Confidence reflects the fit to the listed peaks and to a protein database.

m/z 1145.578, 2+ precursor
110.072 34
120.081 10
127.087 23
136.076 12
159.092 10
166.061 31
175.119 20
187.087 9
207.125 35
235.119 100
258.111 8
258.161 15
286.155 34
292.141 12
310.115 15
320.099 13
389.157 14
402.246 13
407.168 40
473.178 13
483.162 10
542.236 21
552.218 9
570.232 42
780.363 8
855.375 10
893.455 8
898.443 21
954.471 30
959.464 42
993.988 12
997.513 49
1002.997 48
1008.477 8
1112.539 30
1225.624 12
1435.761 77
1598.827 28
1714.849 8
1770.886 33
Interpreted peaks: 175.119: y1 | 402.246: y3 | 898.443: y7 | 997.513: y8 | 1112.539: y9 | 1225.624: y10 | 1435.761: y12 | 1598.827: y13 | 1770.886: y15 | 954.471: y16²⁺ | 1002.997: y17²⁺ | 286.155: b2 | 855.375: b7 | 993.988: y17-H2O²⁺ | 258.161: a2 | 207.125: PH-CO internal | 235.119: PH internal | 292.141: PHG internal | 310.115: HGD internal | 407.168: PHGD internal | 473.178: HGDY internal | 570.232: PHGDY internal | 110.072: imm(H) | 120.081: imm(F) | 136.076: imm(Y) | 159.092: imm(W)
Candidates, best first:
#1 VWPHGDYPLIDVGYFELNR - highly likely
PTMs: none | Molecular formula: C109H152N26O29 | Calculated mass: 2289.1219 Da | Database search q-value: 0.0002 | Measured neutral mass: 2289.141 Da | Order not fixed by the main ion series: V1-W2, G5-D6, P8-L9, G13-E16, L17-N18

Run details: The peptides result from digestion with trypsin. Measurements were performed with Q Exactive as the instrument.